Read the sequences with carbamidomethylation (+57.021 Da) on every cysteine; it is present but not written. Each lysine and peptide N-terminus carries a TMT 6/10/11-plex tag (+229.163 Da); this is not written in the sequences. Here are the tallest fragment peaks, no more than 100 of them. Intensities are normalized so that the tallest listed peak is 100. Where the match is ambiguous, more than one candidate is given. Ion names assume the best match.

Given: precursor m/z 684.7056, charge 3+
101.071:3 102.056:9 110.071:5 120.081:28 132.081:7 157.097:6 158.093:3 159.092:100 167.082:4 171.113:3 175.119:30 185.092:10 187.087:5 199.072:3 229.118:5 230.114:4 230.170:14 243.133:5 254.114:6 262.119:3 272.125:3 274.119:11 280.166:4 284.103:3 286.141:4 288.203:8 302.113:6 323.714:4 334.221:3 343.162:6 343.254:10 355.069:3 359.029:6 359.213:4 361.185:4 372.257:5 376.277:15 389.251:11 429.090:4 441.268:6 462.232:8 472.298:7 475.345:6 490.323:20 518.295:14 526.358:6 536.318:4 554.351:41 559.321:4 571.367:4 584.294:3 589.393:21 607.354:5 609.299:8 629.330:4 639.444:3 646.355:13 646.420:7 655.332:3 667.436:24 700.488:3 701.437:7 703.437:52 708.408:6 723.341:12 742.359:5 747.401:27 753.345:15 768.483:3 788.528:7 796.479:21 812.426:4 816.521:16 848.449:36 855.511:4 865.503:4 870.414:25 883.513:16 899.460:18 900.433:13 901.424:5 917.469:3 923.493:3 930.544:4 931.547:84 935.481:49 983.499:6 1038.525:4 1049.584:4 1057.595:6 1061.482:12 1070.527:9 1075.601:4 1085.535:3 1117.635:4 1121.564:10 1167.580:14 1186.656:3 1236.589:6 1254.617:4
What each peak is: 175.119 (y1); 288.203 (y2); 389.251 (y3); 518.295 (y4); 646.355 (y5); 747.401 (y6); 848.449 (y7); 935.481 (y8); 1121.564 (y9); 1236.589 (y10); 343.254 (b1); 490.323 (b2); 589.393 (b3); 646.420 (b4); 703.437 (b5); 816.521 (b6); 931.547 (b7); 1117.635 (b8); 158.093 (y1-NH3); 629.330 (y5-NH3); 917.469 (y8-H2O); 1186.656 (b9-H2O); 788.528 (a6); 157.097 (int VG); 171.113 (int GL); 229.118 (int LD); 230.114 (int TQ); 274.119 (int WS); 286.141 (int GLD); 302.113 (int DW); 343.162 (int GGLD); 101.071 (imm. Q); 102.056 (imm. E); 120.081 (imm. F); 159.092 (imm. W); 230.170 (intact tag)
Match: LFVGGLDWSTTQETLR (99%)
Molecular formula: C90[13C]4H147N22[15N]O28
Error: +2.9 ppm
Explained intensity: 58%
Cleavages seen: 15 of 15

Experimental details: The sample comes from Rattus norvegicus. Recorded for this sample: material: adenohypophysis; multiplexed conditions: negative control and GnRH (gonadorelin) treated. Peptides were produced with trypsin as the protease. Which instrument and fragmentation? Q Exactive HF and HCD.